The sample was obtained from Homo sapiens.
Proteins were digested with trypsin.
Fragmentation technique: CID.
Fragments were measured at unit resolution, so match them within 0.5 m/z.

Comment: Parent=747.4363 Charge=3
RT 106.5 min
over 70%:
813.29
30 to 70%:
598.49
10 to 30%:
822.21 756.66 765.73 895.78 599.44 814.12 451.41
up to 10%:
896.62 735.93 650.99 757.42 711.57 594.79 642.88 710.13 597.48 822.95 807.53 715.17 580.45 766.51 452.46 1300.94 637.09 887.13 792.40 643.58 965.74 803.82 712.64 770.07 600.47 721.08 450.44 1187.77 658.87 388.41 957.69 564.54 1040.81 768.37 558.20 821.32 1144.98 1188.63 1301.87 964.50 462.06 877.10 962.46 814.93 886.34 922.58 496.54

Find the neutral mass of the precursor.
2239.287 Da, obtained as 3 × (m/z − 1.00728).

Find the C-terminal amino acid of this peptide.
Lysine, K.

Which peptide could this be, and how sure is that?
[Acetyl]-AAEPNK[TMTpro]TEIQTLFK[TMTpro]
Confidence: 0.95

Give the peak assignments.
451.41 y1 | 452.46 y1 13C | 580.45 y2-18 | 594.79 b8^2 | 598.49 y2 | 599.44 y2 13C | 650.99 b9^2 | 710.13 y13^3 | 711.57 y3 | 712.64 y3 13C | 715.17 b10^2 | 756.66 b11-18^2 | 765.73 b11^2 | 813.29 b12-18^2 | 822.21 b12^2 | 895.78 b13^2

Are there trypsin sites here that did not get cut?
Yes; the enzyme missed 1, after K6.